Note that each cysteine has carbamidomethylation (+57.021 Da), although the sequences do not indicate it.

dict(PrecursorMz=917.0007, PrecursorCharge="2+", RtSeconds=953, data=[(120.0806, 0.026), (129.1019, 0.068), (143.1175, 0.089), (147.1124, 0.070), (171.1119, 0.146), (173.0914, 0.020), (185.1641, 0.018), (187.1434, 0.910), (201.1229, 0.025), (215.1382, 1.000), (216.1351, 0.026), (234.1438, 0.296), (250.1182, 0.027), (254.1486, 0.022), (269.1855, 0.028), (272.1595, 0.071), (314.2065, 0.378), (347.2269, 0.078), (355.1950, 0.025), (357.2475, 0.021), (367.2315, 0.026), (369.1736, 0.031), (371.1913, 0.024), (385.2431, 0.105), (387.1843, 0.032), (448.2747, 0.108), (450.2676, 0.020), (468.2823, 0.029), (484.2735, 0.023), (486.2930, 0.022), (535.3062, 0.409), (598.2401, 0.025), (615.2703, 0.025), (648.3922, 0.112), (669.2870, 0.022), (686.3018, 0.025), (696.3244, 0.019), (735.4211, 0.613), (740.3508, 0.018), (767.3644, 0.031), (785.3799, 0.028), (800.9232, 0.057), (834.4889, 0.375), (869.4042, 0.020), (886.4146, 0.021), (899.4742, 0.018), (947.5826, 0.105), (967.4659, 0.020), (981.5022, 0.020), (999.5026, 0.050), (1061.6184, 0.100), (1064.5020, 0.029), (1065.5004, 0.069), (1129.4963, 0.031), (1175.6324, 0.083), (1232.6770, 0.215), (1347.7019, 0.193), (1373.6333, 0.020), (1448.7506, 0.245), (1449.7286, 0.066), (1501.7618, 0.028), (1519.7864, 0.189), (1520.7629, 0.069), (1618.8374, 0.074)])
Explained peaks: 147.1124 (y1) | 234.1438 (y2) | 347.2269 (y3) | 448.2747 (y4) | 535.3062 (y5) | 648.3922 (y6) | 735.4211 (y7) | 834.4889 (y8) | 947.5826 (y9) | 1061.6184 (y10) | 1232.6770 (y12) | 1347.7019 (y13) | 1448.7506 (y14) | 1519.7864 (y15) | 215.1382 (b2) | 314.2065 (b3) | 385.2431 (b4) | 486.2930 (b5) | 886.4146 (b9) | 999.5026 (b10) | 129.1019 (y1-H2O) | 216.1351 (y2-H2O) | 800.9232 (y16-H2O^2) | 367.2315 (b4-H2O) | 468.2823 (b5-H2O) | 869.4042 (b9-NH3) | 981.5022 (b10-H2O) | 187.1434 (a2) | 357.2475 (a4) | 143.1175 (int. VA-CO) | 171.1119 (int. VA) | 173.0914 (int. AT) | 201.1229 (int. SI) | 254.1486 (int. VAT-H2O) | 272.1595 (int. VAT) | 387.1843 (int. VATD)
Best match: TIVATDGNNLVSISTISK [high, 99%]
Molecular formula: C78H137N21O29
Calculated monoisotopic mass: 1831.9891 Da
Error: -1.2 ppm
Intensity explained: 87%
Protein match: Talin-A (talA, P0CE95)
Protein positions: 1818-1835
Taxon: Dictyostelium discoideum
Neutral mass: 1831.987 Da
Residues whose order the peaks leave open: T1-I2, G7-N8

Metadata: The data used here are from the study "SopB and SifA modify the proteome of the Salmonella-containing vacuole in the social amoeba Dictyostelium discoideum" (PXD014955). The study's record names Dictyostelium discoideum and Salmonella enterica subsp. enterica serovar Typhimurium str. 14028S. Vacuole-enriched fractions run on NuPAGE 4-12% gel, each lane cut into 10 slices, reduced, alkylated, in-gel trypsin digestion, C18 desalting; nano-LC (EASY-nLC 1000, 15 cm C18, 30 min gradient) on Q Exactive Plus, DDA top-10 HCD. Recorded for this sample: fraction: gel slice 2. Digestion protease: trypsin. Fragmentation: HCD.